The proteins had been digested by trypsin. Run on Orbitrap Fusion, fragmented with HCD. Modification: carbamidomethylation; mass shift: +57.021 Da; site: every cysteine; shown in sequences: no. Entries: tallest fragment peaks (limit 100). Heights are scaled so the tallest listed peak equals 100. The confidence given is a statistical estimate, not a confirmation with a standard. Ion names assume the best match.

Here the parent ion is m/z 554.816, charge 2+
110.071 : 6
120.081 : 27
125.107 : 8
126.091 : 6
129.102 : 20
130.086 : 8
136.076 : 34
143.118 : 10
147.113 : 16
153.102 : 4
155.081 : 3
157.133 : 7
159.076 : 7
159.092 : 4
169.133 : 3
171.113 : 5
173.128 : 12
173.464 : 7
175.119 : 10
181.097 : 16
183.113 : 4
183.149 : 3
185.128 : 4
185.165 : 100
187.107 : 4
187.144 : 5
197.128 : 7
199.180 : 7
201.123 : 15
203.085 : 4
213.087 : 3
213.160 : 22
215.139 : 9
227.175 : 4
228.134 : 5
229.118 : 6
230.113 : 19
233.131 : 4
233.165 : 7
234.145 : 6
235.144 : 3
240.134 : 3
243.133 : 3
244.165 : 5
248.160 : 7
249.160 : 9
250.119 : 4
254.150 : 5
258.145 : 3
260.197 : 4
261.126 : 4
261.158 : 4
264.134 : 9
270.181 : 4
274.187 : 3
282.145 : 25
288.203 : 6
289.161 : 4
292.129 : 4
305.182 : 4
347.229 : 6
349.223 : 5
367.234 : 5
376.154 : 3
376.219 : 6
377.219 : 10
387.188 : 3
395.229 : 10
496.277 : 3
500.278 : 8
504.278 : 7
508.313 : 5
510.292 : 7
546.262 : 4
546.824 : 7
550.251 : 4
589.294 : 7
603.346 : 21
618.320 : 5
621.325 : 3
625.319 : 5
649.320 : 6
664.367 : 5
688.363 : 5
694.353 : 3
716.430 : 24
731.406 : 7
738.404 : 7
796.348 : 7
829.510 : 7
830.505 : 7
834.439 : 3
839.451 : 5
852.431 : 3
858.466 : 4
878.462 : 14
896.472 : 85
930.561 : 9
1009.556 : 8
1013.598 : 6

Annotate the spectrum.
147.113 [y1+] | 248.160 [y2+] | 347.229 [y3+] | 510.292 [y4+] | 625.319 [y5+] | 738.404 [y6+] | 839.451 [y7+] | 896.472 [y8+] | 1009.556 [y9+] | 213.160 [b2+] | 270.181 [b3+] | 129.102 [y1-H2O+] | 130.086 [y1-NH3+] | 878.462 [y8-H2O+] | 496.277 [y9-H2O++] | 185.165 [a2+] | 387.188 [internal GTLD] | 136.076 [immonium Y]

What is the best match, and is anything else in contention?
VIGTLDYVTK 0.99

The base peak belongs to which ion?
The peak at m/z 185.165 is assigned to a2+, which represents the first 2 residues (VI), charge 1+, minus CO.